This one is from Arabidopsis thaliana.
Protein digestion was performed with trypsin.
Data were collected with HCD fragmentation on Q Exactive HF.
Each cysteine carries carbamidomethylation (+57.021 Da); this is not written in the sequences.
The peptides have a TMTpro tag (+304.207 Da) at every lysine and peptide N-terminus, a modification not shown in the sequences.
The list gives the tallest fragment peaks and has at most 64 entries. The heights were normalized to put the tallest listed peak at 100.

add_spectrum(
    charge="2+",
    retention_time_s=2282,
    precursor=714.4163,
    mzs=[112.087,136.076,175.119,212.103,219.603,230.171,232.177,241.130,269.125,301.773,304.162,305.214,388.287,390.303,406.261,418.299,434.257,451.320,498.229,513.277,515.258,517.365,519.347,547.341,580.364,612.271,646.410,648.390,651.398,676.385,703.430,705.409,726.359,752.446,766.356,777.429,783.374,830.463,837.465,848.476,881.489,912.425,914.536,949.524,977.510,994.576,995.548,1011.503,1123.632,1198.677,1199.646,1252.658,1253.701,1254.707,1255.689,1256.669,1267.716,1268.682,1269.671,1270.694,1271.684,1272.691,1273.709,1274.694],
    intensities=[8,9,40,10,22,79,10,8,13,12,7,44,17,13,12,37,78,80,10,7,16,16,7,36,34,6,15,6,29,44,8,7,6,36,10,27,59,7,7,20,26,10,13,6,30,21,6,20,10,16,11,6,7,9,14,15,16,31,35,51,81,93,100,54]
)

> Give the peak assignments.
- y1+, 451.32
- y2+, 580.36
- y3+, 651.40
- y4+, 752.45
- y5+, 881.49
- y6+, 994.58
- b1+, 434.26
- b2+, 547.34
- b3+, 676.39
- b4+, 777.43
- b5+, 848.48
- b6+, 977.51
- b5-H2O+, 830.46
- a1+, 406.26
- a2+, 519.35
- a3+, 648.39
- precursor-H2O++, 705.41
- whole tag, 305.21

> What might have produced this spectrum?
EIETAEK (high, 99%)
Probable second peptide in the scan: LVEGPNPNER (2+, m/z 714.89): y1+ 175.12, y2+ 304.16, y4+ 515.26, b2+ 517.37, b3+ 646.41, b4+ 703.43, y7+ 783.37